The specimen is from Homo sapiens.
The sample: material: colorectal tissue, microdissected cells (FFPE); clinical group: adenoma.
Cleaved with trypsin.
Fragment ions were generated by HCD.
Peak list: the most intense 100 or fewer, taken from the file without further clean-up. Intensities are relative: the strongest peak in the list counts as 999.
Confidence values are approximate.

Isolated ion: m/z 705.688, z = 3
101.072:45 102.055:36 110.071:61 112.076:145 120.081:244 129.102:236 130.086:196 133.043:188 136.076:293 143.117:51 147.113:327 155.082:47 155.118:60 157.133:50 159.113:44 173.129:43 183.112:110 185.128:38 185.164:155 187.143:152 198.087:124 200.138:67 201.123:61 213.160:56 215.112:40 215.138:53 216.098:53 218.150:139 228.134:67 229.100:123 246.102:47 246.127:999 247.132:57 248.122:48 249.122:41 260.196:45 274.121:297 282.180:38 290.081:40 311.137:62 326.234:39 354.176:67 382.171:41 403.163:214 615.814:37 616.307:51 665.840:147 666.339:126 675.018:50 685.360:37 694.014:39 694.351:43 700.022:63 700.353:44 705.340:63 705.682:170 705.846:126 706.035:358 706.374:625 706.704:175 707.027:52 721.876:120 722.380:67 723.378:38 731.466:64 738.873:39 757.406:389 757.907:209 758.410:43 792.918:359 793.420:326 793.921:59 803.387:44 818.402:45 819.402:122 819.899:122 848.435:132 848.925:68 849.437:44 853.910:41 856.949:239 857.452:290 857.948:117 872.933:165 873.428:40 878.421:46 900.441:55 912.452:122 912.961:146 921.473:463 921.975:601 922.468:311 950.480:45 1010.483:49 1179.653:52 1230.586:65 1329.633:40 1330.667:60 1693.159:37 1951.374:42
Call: C(+57.02)LEQAALVNYSRLSEYAK (strong, 90%)
Formula: C92H147N25O30S
Theoretical neutral mass: 2114.0466 Da
Share of listed intensity explained: 57%
Backbone bonds with an ion: 8 of 17
Protein's organism: Homo sapiens
Fragment matches:
101.072  immonium Q
102.055  immonium E
129.102  y1-H2O
130.086  y1-NH3
133.043  a1
136.076  immonium Y
147.113  y1
157.133  int AL-CO
185.128  int AL
185.164  int LV-CO
200.138  y2-H2O
201.123  y2-NH3
213.160  int LV
218.150  y2
246.127  a2
247.132  a2 iso1
274.121  b2
403.163  b3
615.814  y10++
700.022  p-NH3+++
700.353  p-NH3+++ iso1
721.876  y12++
722.380  y12++ iso1
757.406  y13++
757.907  y13++ iso1
758.410  y13++ iso2
792.918  y14++
793.420  y14++ iso1
793.921  y14++ iso2
848.435  y15-NH3++
856.949  y15++
857.452  y15++ iso1
857.948  y15++ iso2
912.452  y16-H2O++
912.961  y16-H2O++ iso1
921.473  y16++
921.975  y16++ iso1
1230.586  y10